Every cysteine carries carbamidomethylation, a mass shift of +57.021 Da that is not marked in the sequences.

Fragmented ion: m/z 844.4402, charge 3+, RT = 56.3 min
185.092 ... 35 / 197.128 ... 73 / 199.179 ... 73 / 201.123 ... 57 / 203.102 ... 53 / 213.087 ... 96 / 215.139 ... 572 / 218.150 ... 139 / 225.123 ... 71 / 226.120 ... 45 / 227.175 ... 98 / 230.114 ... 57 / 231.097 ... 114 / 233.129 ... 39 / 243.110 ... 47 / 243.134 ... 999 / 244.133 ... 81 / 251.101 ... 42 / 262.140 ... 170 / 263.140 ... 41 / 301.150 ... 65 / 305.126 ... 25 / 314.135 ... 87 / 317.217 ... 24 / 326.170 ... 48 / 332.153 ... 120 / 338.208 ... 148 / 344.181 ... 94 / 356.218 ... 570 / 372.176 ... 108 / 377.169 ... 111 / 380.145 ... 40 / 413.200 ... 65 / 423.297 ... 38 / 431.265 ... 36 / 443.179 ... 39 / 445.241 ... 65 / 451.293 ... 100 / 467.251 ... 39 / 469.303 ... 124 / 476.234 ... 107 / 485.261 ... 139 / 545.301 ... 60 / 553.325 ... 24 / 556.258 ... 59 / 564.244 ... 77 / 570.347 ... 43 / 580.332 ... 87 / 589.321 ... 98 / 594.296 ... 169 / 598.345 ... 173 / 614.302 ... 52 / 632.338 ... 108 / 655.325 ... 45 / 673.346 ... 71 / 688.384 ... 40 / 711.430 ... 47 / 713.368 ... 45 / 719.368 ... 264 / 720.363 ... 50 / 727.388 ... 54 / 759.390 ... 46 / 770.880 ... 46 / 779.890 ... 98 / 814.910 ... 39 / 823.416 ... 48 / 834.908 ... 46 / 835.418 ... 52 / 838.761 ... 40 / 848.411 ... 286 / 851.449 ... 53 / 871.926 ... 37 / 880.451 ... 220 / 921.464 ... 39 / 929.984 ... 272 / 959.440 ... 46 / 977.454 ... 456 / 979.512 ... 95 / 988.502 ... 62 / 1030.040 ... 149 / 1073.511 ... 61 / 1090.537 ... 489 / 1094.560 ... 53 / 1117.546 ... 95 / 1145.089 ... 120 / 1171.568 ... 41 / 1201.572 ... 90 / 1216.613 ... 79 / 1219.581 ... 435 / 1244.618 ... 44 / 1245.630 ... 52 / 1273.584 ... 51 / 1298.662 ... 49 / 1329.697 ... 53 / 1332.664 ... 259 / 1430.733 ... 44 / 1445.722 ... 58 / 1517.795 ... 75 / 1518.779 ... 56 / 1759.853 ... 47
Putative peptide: IETETVVNQSTLVEHYVIVDDK
Confidence: good
Next best: n/a
Modifications: none
Calculated monoisotopic mass: 2530.2803 Da
Matched intensity: 39%
Bonds covered: 19 of 21
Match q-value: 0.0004
Organism: Psylliodes chrysocephalus
Stretches of unproven order: I1-E2, D21-K22
Peak labels: {"y(2)": 262.140, "y(3)": 377.169, "y(4)": 476.234, "y(5)": 589.321, "y(6)": 688.384, "y(7)": 851.449, "y(8)": 988.502, "y(9)": 1117.546, "y(10)": 1216.613, "y(11)": 1329.697, "y(12)": 1430.733, "y(13)": 1517.795, "y(13)^2": 759.390, "y(14)^2": 823.416, "y(15)": 1759.853, "y(15)^2": 880.451, "y(16)^2": 929.984, "y(17)^2": 979.512, "y(18)^2": 1030.040, "y(19)^2": 1094.560, "y(20)^2": 1145.089, "b(2)": 243.134, "b(3)": 344.181, "b(6)": 673.346, "y(2)-H2O": 244.133, "y(14)-NH3^2": 814.910, "y(15)-NH3^2": 871.926, "y(16)-NH3^2": 921.464, "b(2)-H2O": 225.123, "b(3)-H2O": 326.170, "b(5)-H2O": 556.258, "b(6)-H2O": 655.325, "b(12)-NH3": 1298.662, "a(2)": 215.139, "precursor-NH3^3": 838.761}

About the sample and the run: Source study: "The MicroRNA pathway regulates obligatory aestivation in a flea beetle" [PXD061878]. The sample was sourced from Psylliodes chrysocephalus. Experimental condition: material: whole body, adult females (pool of 4). Enzyme used for proteolysis: trypsin. For these measurements the instrument was Q Exactive and fragmentation was done by HCD.